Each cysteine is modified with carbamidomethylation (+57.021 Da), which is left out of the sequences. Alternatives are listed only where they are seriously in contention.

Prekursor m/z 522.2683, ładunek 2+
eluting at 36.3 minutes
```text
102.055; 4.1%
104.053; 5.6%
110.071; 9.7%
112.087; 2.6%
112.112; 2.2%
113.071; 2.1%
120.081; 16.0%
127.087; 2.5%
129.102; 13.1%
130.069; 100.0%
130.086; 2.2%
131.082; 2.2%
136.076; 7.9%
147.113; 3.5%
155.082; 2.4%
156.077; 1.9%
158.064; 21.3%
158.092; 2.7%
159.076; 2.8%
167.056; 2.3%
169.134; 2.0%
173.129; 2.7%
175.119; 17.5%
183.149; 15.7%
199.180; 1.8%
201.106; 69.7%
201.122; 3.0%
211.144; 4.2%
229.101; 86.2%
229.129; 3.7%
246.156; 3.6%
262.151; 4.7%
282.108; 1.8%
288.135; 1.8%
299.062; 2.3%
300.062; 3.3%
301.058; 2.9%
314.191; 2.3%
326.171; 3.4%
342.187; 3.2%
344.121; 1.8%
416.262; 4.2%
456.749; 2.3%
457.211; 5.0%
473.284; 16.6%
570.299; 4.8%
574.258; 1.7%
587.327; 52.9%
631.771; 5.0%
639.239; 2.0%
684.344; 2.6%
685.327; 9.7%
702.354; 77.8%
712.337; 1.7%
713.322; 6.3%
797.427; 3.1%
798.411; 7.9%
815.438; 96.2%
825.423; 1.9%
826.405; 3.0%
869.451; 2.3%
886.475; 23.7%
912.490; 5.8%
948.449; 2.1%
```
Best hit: (+26)-MALDNGGLAR
Reliability: 0.90
Other candidates: n/a
PTMs: an acetaldehyde adduct on the N-terminus
Calculated monoisotopic mass: 1042.5230 Da
Error: -0.9 ppm
Protein match: Inter alpha-trypsin inhibitor, heavy chain 4 (Itih4, A6X935)
Precursor neutral mass: 1042.522 Da
Annotation: 130.069 -> a1, 815.438 -> y8, 229.101 -> b2, 702.354 -> y7, 201.106 -> a2, 587.327 -> y6, 886.475 -> y9, 158.064 -> b1, 175.119 -> y1, 473.284 -> y5, 685.327 -> y7-NH3, 798.411 -> y8-NH3, 104.053 -> immonium M, 457.211 -> b4, 570.299 -> y6-NH3, 416.262 -> y4, 229.129 -> y2-NH3, 246.156 -> y2, 342.187 -> b3, 797.427 -> y8-H2O, 158.092 -> y1-NH3, 684.344 -> y7-H2O, 112.087 -> immonium R-NH3, 869.451 -> y9-NH3, 314.191 -> a3, 344.121 -> internal DNGG

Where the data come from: The sample is from Mus musculus. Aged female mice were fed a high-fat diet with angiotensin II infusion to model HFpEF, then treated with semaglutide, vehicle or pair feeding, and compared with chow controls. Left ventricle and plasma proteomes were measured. The sample: material: blood plasma. Enzyme: trypsin. Fragmentation: HCD.